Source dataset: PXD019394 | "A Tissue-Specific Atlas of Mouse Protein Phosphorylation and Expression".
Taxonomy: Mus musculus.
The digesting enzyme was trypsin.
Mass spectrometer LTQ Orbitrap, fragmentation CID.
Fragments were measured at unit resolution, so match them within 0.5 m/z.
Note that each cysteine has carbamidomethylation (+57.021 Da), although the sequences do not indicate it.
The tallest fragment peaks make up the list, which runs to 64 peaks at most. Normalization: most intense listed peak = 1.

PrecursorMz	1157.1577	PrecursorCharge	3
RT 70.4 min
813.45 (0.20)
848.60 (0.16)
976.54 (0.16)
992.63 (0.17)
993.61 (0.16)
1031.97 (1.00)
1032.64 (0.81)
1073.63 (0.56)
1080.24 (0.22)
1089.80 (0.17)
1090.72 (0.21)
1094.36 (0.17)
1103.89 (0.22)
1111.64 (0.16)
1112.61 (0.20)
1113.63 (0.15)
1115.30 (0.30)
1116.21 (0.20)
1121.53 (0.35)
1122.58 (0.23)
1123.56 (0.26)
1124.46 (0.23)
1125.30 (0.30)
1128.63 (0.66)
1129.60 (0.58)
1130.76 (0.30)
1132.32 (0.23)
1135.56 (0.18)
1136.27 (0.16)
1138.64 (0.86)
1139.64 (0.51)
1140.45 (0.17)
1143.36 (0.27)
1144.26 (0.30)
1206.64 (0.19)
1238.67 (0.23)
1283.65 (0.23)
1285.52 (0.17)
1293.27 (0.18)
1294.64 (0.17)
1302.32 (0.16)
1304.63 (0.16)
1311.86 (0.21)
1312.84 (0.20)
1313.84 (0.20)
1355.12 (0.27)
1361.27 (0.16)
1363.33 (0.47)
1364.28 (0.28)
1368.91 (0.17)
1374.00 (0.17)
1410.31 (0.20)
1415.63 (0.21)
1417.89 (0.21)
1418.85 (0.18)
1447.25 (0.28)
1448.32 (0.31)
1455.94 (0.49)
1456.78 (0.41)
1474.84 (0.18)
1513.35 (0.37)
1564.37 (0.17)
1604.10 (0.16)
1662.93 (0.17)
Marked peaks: 1138.64 -> y20++, 1363.33 -> y24++, 1513.35 -> y26++, 1090.72 -> b19++, 1368.91 -> b24++, 976.54 -> y8
Top candidate: DNLTLWTSDM[Oxidation]QGDGEEQN[Deamidated]KEALQDVEDENQ via the M+1 peak
Confidence: 35%
Not ruled out: DNLTLWTSDM[Oxidation]QGDGEEQ[Deamidated]NKEALQDVEDENQ via the M+1 peak, probability 10%; DN[Deamidated]LTLWTSDM[Oxidation]Q[Deamidated]GDGEEQNKEALQDVEDENQ, probability 10%; DN[Deamidated]LTLWTSDM[Oxidation]QGDGEEQN[Deamidated]KEALQDVEDENQ, probability 10%
Measured neutral mass: 3468.451 Da (M+1 peak)